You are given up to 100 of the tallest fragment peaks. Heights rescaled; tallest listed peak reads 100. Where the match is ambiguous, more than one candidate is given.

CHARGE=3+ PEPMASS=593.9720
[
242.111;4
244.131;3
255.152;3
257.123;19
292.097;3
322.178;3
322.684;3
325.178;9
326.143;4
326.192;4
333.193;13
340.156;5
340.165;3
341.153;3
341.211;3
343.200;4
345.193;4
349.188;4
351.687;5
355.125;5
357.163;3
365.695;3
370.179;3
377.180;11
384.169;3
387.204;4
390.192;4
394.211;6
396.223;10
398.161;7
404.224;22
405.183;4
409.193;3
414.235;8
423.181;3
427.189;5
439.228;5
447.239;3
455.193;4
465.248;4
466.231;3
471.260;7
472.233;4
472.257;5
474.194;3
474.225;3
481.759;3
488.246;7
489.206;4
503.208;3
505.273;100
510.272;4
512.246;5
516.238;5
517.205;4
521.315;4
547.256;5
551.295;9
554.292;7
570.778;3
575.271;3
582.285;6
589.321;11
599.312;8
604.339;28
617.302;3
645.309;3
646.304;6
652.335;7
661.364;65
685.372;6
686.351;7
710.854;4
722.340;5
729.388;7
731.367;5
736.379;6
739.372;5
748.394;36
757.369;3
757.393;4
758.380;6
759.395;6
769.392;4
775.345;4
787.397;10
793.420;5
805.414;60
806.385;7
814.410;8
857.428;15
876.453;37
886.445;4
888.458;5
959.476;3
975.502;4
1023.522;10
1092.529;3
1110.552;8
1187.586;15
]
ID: GALTANAASFAGSGVTASAR (confidence 0.99)
Calculated mass: 1778.8911 Da | Share of listed intensity explained: 62% | Bonds covered: 13 of 19 | Protein match: Autotransporter protein (CCNA_00290, A0A0H3C5K7) | Protein's organism: Caulobacter vibrioides | Observed mass: 1778.894 Da
Peaks accounted for:
| m/z | ion |
|---|---|
| 505.273 | y5 |
| 661.364 | y7 |
| 805.414 | y9 |
| 876.453 | y10 |
| 748.394 | y8 |
| 604.339 | y6 |
| 404.224 | y4 |
| 257.123 | int(ANA) |
| 333.193 | y3 |
| 377.180 | int(AASF) |
| 1023.522 | y11 |
| 787.397 | y9-H2O |
| 396.223 | b5-H2O |
| 599.312 | b7 |
| 414.235 | b5 |
| 1110.552 | y12 |
| 729.388 | a9 |
| 488.246 | y5-NH3 |
| 652.335 | b8-H2O |
| 394.211 | y9-H2O++ |
| 582.285 | b7-NH3 |
| 739.372 | b9-H2O |
| 731.367 | y8-NH3 |
| 343.200 | b4 |
| 886.445 | b10-H2O |
| 757.393 | b9 |
| 387.204 | y4-NH3 |
| 710.854 | y16-NH3++ |
| 975.502 | b11 |
| 510.272 | b6-H2O |
| 244.131 | y5-H2O++ |
| 365.695 | y8-H2O++ |
| 1092.529 | y12-H2O |
| 322.178 | y7-H2O++ |

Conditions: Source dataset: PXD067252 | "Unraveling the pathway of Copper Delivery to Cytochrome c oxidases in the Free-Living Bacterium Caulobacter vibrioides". This sample is of Caulobacter vibrioides NA1000 origin. Sample details: strain: NA1000; material: whole cells. The peptides come from proteins digested with trypsin. The experiment used timsTOF Pro as its mass spectrometer.